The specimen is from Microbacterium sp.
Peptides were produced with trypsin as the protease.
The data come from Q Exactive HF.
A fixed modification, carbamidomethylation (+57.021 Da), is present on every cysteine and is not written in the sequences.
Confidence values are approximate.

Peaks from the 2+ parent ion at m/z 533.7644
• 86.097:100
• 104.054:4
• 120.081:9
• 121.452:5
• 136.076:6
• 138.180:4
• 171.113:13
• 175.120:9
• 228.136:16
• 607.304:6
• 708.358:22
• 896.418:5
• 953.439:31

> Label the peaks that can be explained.
175.120 y1+, 607.304 y5+, 708.358 y6+, 896.418 y8+, 953.439 y9+, 171.113 b2+, 228.136 b3+, 86.097 Imm-L/I, 104.054 Imm-M

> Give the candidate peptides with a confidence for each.
1) IGGMTGMLMR | confident

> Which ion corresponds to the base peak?
The signal at m/z 86.097 corresponds to Imm-L/I, namely the immonium ion of leucine or isoleucine.

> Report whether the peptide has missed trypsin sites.
Zero missed sites.

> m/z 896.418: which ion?
m/z 896.418 = y8+; the last 8 residues (GMTGMLMR), charge 1+.

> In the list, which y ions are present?
y1, y5, y6, y8 and y9.